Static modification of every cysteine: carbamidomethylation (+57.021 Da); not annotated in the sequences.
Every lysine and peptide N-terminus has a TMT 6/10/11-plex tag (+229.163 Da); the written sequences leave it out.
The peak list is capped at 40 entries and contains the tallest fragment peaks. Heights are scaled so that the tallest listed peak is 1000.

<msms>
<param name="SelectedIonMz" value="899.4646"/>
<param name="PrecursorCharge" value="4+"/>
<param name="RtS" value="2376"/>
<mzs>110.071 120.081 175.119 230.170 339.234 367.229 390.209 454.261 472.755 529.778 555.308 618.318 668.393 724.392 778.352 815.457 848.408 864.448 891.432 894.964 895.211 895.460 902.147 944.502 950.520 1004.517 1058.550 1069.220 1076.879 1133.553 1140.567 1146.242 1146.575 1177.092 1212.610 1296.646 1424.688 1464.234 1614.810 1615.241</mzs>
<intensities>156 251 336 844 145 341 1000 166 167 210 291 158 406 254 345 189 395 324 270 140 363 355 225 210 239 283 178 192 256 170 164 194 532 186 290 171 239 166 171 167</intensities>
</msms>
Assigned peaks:
| m/z | ion |
|---|---|
| 175.119 | y1 +R |
| 390.209 | y3 +NT |
| 618.318 | y5 +LD |
| 778.352 | y6 +C |
| 891.432 | y7 +L |
| 1004.517 | y8 +L |
| 1133.553 | y9 +E |
| 1424.688 | y11 +QY |
| 848.408 | y13++ +RD |
| 1177.092 | y17++ |
| 1212.610 | y18++ +A |
| 1464.234 | y22++ |
| 1614.810 | y25++ +STI |
| 1076.879 | y25+++ |
| 367.229 | b1 +H |
| 454.261 | b2 +S |
| 555.308 | b3 +T |
| 668.393 | b4 +I |
| 815.457 | b5 +F |
| 944.502 | b6 +E |
| 472.755 | b6++ |
| 1058.550 | b7 +N |
| 529.778 | b7++ |
| 950.520 | b13++ |
| 724.392 | b15+++ +RD |
| 864.448 | b18+++ +QYE |
| 902.147 | b19+++ +L |
| 1069.220 | b23+++ |
| 339.234 | a1 |
| 894.964 | parent-H2O++++ |
| 895.211 | parent-NH3++++ |
| 110.071 | H immonium |
| 120.081 | F immonium |
| 230.170 | tag ion |
| 895.460 | parent-NH3++++ isotope |
Proposed sequence: HSTIFENLANKADRDQYELLCLDNTR
P(correct): 99%
Competing matches: none
Chemical formula: C149[13C]8H250N42[15N]2O50S
Error: -0.3 ppm
Matched intensity: 89%
Cleavages seen: 18 of 25
Order taken from the database: N10-D13, R14-D15, Q16-Y17, L22-D23, N24-T25

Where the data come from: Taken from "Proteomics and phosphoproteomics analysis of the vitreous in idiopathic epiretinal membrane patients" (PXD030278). The sample is from Homo sapiens. The protein sample was treated with trypsin for digestion. Fragmentation was carried out by HCD, with Orbitrap Exploris 480 as the instrument.